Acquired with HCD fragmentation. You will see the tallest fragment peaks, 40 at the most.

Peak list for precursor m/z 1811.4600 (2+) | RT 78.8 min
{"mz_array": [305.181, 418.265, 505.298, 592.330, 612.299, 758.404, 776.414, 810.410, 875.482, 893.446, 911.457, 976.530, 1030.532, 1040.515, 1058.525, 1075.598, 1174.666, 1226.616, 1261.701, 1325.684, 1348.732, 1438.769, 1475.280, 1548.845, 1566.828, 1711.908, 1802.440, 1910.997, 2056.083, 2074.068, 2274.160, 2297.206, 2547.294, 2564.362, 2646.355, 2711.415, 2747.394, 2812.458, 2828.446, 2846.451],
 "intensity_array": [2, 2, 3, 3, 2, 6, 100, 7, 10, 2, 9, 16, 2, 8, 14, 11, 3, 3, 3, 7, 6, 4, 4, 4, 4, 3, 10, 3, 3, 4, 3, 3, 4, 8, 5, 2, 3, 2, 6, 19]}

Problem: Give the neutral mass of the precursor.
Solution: 3620.905 Da, obtained as 2 × (m/z − 1.00728).

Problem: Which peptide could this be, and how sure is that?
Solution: SGALTSGVHTFPAVLQSSGLYSLSSVVTVPSSSLGTK
Estimated confidence: 99%

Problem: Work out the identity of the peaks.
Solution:
mz,ion
305.181,y(3)
418.265,y(4)
505.298,y(5)
592.330,y(6)
758.404,y(8)-H2O
776.414,y(8)
810.410,b(9)
875.482,y(9)
893.446,b(10)-H2O
911.457,b(10)
976.530,y(10)
1030.532,a(11)
1040.515,b(11)-H2O
1058.525,b(11)
1075.598,y(11)
1174.666,y(12)
1226.616,b(13)
1261.701,y(13)
1325.684,b(14)
1348.732,y(14)
1438.769,b(15)
1475.280,y(29) 2+
1548.845,y(16)
1566.828,b(16)
1711.908,y(17)
1802.440,parent-H2O 2+
1910.997,b(20)
2056.083,y(21)
2074.068,b(21)
2274.160,b(23)
2297.206,y(23)
2547.294,b(26)
2564.362,y(26)
2646.355,b(27)

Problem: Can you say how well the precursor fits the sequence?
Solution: A theoretical m/z of 1811.4542 puts the error at +3.2 ppm.

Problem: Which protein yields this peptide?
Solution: Immunoglobulin heavy constant gamma 4 (IGHG4, P01861), residues 43 to 79.